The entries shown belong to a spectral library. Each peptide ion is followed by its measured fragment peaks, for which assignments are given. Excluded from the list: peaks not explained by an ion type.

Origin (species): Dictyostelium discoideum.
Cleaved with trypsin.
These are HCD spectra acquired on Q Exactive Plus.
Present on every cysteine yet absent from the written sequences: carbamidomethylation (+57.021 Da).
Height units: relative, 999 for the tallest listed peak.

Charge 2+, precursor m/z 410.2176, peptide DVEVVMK
129.103; 169 [y1-H2O+] / 130.087; 106 [y1-NH3+] / 147.113; 199 [y1+] / 187.108; 999 [a2+] / 201.124; 82 [int. VE-CO] / 211.108; 23 [int. VE-H2O] / 215.103; 250 [b2+] / 229.118; 124 [int. VE] /
278.154; 174 [y2+] / 310.176; 33 [int. VEV-H2O] / 328.187; 62 [int. VEV] / 344.146; 52 [b3+] / 377.222; 104 [y3+] / 476.291; 100 [y4+] / 587.323; 57 [y5-H2O+] / 605.333; 589 [y5+]
ID confidence: 99%

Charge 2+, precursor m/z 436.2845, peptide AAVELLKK
129.103; 999 [y1-H2O+] / 130.086; 180 [y1-NH3+] / 143.081; 203 [b2+] / 147.113; 339 [y1+] / 275.209; 201 [y2+] / 342.204; 126 [int. VEL] / 365.250; 193 [y6++] / 400.769; 138 [y7++] /
501.381; 116 [y4+] / 612.417; 60 [y5-H2O+] / 630.418; 329 [y5+] / 729.489; 312 [y6+]
ID confidence: 99%

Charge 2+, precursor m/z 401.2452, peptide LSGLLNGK
129.103; 479 [y1-H2O+] / 130.086; 464 [y1-NH3+] / 147.113; 407 [y1+] / 173.129; 370 [a2+] / 183.113; 91 [b2-H2O+] / 201.124; 382 [b2+] / 204.134; 157 [y2+] / 240.135; 121 [b3-H2O+] /
258.144; 169 [b3+] / 301.151; 122 [y3-NH3+] / 318.176; 226 [y3+] / 392.243; 168 [precursor-H2O++] / 431.262; 258 [y4+] / 601.368; 723 [y6+] / 688.404; 999 [y7+]
ID confidence: 99%